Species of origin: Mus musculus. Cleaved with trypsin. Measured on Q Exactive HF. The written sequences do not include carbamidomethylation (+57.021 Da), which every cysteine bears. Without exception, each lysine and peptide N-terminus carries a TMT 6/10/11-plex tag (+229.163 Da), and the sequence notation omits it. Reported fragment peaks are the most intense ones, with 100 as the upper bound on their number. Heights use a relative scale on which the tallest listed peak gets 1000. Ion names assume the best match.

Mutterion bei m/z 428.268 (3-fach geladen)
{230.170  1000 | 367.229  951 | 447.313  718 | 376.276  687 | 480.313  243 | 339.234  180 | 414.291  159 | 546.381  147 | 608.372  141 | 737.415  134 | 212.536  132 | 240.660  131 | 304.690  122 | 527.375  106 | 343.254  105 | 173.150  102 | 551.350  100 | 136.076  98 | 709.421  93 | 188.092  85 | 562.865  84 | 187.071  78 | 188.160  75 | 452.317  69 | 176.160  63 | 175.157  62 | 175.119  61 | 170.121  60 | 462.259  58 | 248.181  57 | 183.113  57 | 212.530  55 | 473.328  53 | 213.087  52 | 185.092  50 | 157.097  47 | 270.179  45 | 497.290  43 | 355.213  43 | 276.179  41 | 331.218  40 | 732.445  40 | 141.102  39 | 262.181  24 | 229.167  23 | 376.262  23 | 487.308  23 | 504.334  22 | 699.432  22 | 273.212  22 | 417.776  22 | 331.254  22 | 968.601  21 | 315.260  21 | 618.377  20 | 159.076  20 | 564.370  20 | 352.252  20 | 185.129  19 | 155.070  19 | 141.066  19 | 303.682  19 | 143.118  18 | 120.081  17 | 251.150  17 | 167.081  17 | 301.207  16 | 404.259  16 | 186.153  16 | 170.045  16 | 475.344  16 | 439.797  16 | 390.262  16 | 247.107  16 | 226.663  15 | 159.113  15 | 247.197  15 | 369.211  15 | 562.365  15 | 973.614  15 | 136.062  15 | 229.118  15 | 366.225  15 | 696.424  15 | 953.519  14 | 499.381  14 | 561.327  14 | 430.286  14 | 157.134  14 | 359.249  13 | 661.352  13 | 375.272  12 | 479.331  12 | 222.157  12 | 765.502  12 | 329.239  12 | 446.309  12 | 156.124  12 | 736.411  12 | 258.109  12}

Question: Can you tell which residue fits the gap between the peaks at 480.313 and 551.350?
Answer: The gap equals 71.037 and corresponds to alanine (A), which has a residue mass of 71.037.

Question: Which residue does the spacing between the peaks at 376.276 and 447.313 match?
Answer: A residue mass of 71.037, that of alanine (A), matches the observed gap of 71.037.

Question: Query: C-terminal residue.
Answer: It is lysine (K).

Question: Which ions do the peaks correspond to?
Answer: 376.276: y1 +K, 447.313: y2 +A, 546.381: y3 +V, 732.445: y5 +GE, 367.229: b1 +H, 480.313: b2 +L, 240.660: b2++, 551.350: b3 +A, 276.179: b3++, 608.372: b4 +G, 304.690: b4++, 737.415: b5 +E, 369.211: b5++, 359.249: y1-NH3, 430.286: y2-NH3, 339.234: a1, 452.317: a2, 709.421: a5, 157.134: internal LA-CO, 159.076: internal GE-CO, 185.129: internal LA, 187.071: internal GE, 229.118: internal EV, 258.109: internal AGE, 230.170: tag ion

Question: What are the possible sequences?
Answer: HLAGEVAK - confident, 99%

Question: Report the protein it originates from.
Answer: 26S proteasome non-ATPase regulatory subunit 2 (Psmd2, Q8VDM4), residues 161 to 168.

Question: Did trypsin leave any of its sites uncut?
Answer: Missed cleavages: none.

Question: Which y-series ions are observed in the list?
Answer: y1, y2, y3 and y5.